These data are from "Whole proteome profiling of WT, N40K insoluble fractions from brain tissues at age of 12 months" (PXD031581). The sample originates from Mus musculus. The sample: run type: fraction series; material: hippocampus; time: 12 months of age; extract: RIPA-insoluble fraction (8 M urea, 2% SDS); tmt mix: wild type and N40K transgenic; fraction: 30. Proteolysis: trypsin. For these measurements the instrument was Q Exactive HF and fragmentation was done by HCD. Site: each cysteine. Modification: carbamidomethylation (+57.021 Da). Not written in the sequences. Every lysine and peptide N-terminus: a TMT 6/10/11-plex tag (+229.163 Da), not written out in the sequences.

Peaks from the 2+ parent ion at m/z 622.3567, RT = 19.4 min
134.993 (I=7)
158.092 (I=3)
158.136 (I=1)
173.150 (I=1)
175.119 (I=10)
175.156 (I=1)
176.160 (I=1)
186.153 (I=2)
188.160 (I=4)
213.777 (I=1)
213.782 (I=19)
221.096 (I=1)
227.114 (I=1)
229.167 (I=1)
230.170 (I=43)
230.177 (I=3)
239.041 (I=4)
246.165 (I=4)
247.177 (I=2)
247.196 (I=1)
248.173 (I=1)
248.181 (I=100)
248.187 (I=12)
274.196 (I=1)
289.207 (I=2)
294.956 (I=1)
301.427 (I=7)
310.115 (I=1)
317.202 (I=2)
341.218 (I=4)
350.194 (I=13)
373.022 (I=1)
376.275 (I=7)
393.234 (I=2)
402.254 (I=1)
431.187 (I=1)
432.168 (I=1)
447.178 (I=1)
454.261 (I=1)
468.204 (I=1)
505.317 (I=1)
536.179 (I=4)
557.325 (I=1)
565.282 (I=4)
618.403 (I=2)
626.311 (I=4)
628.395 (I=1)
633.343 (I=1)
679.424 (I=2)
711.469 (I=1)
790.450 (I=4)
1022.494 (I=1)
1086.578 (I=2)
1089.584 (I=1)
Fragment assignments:
| m/z | ion |
|---|---|
| 230.170 | intact tag |
| 289.207 | a1 |
| 317.202 | b1 |
| 376.275 | y1 |
| 454.261 | b2 |
| 505.317 | y2 |
| 618.403 | y3 |
| 626.311 | b4 |
| 790.450 | y5 |
Plausible peptides: {"SHGDLEK": 0.90}
Modifications: only the fixed ones | Calculated monoisotopic mass: 1242.6974 Da | Precursor mass error: +1.2 ppm | Cleavages seen: 5 of 6 | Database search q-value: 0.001 | Protein match: Centrosome-associated protein CEP250 (Cep250, Q60952) | Protein's organism: Mus musculus | Neutral mass: 1242.699 Da